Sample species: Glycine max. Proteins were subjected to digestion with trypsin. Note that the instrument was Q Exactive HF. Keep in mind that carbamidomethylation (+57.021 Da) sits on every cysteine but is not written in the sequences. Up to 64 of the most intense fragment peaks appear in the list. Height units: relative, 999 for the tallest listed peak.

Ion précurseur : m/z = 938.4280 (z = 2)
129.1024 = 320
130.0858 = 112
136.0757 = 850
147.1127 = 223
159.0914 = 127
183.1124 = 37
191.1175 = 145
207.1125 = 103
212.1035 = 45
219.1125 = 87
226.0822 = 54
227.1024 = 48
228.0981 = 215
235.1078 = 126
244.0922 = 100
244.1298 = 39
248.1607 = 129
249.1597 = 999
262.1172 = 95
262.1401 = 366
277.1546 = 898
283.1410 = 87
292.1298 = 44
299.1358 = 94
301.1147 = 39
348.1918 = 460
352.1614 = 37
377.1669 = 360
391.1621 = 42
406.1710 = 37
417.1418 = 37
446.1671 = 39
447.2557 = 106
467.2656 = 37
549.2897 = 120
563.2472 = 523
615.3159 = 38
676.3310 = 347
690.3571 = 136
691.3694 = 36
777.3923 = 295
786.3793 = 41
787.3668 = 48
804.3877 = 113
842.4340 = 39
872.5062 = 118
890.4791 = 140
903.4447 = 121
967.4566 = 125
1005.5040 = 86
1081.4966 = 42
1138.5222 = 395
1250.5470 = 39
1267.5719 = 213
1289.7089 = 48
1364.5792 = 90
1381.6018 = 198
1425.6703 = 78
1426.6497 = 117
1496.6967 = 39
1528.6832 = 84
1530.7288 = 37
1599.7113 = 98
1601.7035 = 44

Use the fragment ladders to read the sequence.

For the precursor at m/z 938.4280 in charge state 2+, the neutral mass is 1874.841 Da.

Here is the y series, read from the C-terminus and starting from water plus a proton (19.018):
y1 147.1127: +128.0949 = K
y2 262.1401: +115.0274 = D
y3 377.1669: +115.0268 = D
y4 563.2472: +186.0803 = W
y5 676.3310: +113.0838 = L/I
y6 804.3877: +128.0567 = Q
y7 967.4566: +163.0689 = Y
y8 1081.4966: +114.0400 = N
y9 1138.5222: +57.0256 = G
y10 1267.5719: +129.0497 = E
y11 1381.6018: +114.0299 = N
y12 1528.6832: +147.0814 = F
y13 1599.7113: +71.0281 = A
Spacing between the final y ion and MH+: 276.14 = a mass that would fit L/I + Y

b series, N-terminal residue first, counted from a proton (1.007):
b2 277.1546: +276.1473 = a mass that would fit L/I + Y
b3 348.1918: +71.0372 = A

Putting the steps together: [276.1473 Da]AFNEGNYQLWDDK. This is not a full sequence. Read L as L or I.

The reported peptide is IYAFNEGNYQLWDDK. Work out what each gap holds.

The gap of 276.1473 is IY, calculated 276.147.
Peptide mass: 1874.848 Da (calculated).

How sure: secure, 99%
Fragment assignments: 249.16 a2 | 277.15 b2 | 136.08 imm Y | 563.25 y4 | 348.19 b3 | 1138.52 y9 | 262.14 y2 | 377.17 y3 | 676.33 y5 | 129.10 y1-H2O | 147.11 y1 | 1267.57 y10 | 1381.60 y11 | 191.12 int. AF-CO | 159.09 imm W | 235.11 int. YA | 967.46 y7 | 804.39 y6 | 130.09 y1-NH3 | 207.11 int. YA-CO | 244.09 int. NE | 1599.71 y13 | 262.12 int. FN | 1364.58 y11-NH3 | 219.11 int. AF | 1528.68 y12 | 226.08 int. NE-H2O | 787.37 y6-NH3 | 292.13 int. YQ | 1081.50 y8 | 391.16 int. FNE | 786.38 y6-H2O | 301.11 int. NEG | 244.13 y2-H2O | 417.14 int. WDD | 406.17 int. NYQ